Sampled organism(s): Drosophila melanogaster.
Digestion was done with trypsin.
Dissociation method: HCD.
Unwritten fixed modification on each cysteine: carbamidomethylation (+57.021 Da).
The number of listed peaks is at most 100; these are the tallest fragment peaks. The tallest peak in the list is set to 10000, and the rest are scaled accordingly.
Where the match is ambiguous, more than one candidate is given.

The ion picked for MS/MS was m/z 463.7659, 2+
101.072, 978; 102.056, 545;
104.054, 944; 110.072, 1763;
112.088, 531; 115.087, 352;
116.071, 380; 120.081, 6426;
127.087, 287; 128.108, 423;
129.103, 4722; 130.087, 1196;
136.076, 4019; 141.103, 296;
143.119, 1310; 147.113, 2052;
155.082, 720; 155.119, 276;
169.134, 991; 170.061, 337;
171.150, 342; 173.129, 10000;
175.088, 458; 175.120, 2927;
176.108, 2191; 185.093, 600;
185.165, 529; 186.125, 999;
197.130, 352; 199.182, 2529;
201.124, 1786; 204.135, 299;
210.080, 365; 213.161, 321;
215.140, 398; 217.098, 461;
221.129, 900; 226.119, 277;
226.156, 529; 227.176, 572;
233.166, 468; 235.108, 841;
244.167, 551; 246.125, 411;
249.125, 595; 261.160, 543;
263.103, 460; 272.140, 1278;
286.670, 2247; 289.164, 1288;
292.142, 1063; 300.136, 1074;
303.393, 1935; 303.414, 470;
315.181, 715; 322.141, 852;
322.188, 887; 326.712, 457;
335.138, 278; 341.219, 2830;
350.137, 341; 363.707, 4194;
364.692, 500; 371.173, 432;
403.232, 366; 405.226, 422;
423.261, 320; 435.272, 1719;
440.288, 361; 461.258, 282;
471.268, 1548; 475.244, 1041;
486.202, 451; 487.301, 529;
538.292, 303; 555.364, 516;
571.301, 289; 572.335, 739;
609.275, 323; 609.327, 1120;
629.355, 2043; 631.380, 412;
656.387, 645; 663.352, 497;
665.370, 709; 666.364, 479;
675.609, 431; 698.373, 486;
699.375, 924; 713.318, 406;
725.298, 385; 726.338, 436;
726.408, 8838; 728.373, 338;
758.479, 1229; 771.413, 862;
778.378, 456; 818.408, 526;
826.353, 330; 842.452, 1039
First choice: TVPGHIFR
Posterior probability: 99%
Chemical formula: C43H67N13O10 | Calculated mass: 925.5134 Da | Precursor error: +4.2 ppm | Share of listed intensity explained: 41% | Cleavages seen: 6 of 7 | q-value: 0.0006 | Protein's organism: Drosophila melanogaster | Measured neutral mass: 925.517 Da
What each peak is: {"immonium H": 110.072, "immonium R-NH3": 112.088, "immonium F": 120.081, "a2": 173.129, "y1": 175.120, "b2": 201.124, "y4++": 286.670, "internal PGH": 292.142, "y5++": 315.181, "y2": 322.188, "y6++": 363.707, "internal PGHI": 405.226, "y3": 435.272, "y4": 572.335, "y5": 629.355, "y6": 726.408}